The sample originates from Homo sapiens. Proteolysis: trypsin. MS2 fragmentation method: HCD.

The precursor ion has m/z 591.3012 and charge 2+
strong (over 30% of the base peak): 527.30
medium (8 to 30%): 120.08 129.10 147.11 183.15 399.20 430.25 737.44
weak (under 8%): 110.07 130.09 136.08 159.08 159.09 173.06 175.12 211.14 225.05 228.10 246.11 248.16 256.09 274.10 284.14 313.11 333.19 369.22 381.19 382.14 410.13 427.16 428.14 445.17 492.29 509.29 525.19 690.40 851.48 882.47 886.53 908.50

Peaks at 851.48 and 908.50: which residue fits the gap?
Observed 57.02, residue mass 57.02, matched to glycine (G).

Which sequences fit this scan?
{"DGTGNPIPPWK": "99%"}

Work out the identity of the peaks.
129.10 = y1-H2O, 130.09 = y1-NH3, 147.11 = y1, 159.08 = int GT, 159.09 = imm W, 173.06 = b2, 183.15 = int PI-CO, 211.14 = int PI, 246.11 = a3, 256.09 = b3-H2O, 274.10 = b3, 284.14 = int PW, 313.11 = b4-H2O, 333.19 = y2, 369.22 = y6++, 381.19 = int PPW, 427.16 = b5-H2O, 428.14 = b5-NH3, 430.25 = y3, 445.17 = b5, 509.29 = y4-H2O, 525.19 = b6-NH3, 527.30 = y4, 737.44 = y6, 851.48 = y7, 908.50 = y8

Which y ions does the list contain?
y1, y2, y3, y4, y6, y7 and y8.

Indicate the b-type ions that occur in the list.
b2, b3 and b5.

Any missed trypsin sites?
None.

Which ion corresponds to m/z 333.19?
It is y2 at m/z 333.19: the last 2 residues (WK), charge 1+.